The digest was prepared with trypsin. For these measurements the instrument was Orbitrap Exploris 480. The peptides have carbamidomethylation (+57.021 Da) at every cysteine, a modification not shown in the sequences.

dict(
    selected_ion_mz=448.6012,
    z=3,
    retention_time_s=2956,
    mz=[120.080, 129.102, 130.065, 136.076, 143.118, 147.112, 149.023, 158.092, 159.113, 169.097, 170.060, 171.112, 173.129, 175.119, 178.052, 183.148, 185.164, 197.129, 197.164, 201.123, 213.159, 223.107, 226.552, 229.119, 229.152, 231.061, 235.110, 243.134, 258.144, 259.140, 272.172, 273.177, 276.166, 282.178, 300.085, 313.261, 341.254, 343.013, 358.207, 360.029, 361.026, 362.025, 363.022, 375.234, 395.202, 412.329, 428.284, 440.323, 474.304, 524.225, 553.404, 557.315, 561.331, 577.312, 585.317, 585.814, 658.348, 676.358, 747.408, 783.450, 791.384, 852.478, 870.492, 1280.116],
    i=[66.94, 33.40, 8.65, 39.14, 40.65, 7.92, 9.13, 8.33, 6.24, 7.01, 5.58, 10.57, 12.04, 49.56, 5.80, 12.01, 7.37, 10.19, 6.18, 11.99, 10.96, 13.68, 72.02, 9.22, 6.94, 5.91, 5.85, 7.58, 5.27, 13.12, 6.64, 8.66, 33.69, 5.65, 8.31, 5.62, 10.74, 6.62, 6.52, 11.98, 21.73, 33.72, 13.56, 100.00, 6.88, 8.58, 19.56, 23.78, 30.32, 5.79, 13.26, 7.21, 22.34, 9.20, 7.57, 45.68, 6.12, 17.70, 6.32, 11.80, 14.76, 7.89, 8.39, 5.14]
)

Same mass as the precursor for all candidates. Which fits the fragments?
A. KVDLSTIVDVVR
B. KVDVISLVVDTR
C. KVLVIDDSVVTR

Best fit: C
Matched b and y ions per candidate: 1 for A, 2 for B and 12 for C.

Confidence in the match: very strong
Fragment annotation:
y3	375.234
y1	175.119
y2	276.166
y4	474.304
b4	440.323
y5	561.331
y6	676.358
y7	791.384
b5	553.404
y2-NH3	259.140
b7	783.450
b3	341.254
a4	412.329
b8	870.492
y1-NH3	158.092
b8-H2O	852.478
y3-NH3	358.207
y6-H2O	658.348
a3	313.261